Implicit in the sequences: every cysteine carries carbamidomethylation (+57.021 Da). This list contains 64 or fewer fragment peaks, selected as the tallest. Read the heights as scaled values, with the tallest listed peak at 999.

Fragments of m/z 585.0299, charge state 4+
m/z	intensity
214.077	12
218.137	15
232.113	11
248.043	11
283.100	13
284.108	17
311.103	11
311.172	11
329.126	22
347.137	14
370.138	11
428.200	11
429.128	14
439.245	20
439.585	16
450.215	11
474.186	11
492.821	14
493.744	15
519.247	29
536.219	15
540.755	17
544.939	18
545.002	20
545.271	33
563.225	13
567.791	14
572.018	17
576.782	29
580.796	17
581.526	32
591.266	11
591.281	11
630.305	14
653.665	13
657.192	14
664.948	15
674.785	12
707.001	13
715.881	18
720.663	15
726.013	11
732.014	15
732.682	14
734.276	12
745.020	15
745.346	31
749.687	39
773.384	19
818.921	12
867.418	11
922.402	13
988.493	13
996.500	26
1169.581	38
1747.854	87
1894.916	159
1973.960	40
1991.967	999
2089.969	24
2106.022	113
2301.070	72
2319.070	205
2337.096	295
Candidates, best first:
* SGSNPFDSDDESDKKQTVKPR: strong
Elemental formula: C96H153N29O39
Calculated mass: 2336.0880 Da
Mass error: +1.0 ppm
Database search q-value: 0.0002
Peak identities:
214.077	12	unknown
218.137	15	unknown
232.113	11	unknown
248.043	11	unknown
283.100	13	unknown
284.108	17	unknown
311.103	11	unknown
311.172	11	unknown
329.126	22	unknown
347.137	14	unknown
370.138	11	unknown
428.200	11	unknown
429.128	14	unknown
439.245	20	y11+++
439.585	16	unknown
450.215	11	unknown
474.186	11	unknown
492.821	14	y8++
493.744	15	unknown
519.247	29	unknown
536.219	15	unknown
540.755	17	unknown
544.939	18	y14+++
545.002	20	unknown
545.271	33	y14+++ iso1
563.225	13	unknown
567.791	14	unknown
572.018	17	unknown
576.782	29	unknown
580.796	17	unknown
581.526	32	unknown
591.266	11	unknown
591.281	11	unknown
630.305	14	unknown
653.665	13	unknown
657.192	14	unknown
664.948	15	unknown
674.785	12	unknown
707.001	13	unknown
715.881	18	y12++
720.663	15	unknown
726.013	11	unknown
732.014	15	unknown
732.682	14	unknown
734.276	12	unknown
745.020	15	unknown
745.346	31	unknown
749.687	39	unknown
773.384	19	y13++
818.921	12	unknown
867.418	11	unknown
922.402	13	unknown
988.493	13	unknown
996.500	26	y17++
1169.581	38	unknown
1747.854	87	y15
1894.916	159	y16
1973.960	40	y17-H2O
1991.967	999	y17
2089.969	24	unknown
2106.022	113	y18
2301.070	72	unknown
2319.070	205	unknown
2337.096	295	parent

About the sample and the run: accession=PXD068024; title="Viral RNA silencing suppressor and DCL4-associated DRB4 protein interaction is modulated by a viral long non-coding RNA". Sample: Nicotiana benthamiana. Conditions of this sample: material: leaf; treatment: TurboID-EYFP-p14 (bait); extract: streptavidin enrichment of biotinylated proteins; dose: 200 µM biotin; time: 40 h post-infiltration plus 6 h biotin; method: timsTOF Pro 2, DDA. Peptides were generated by digestion with trypsin.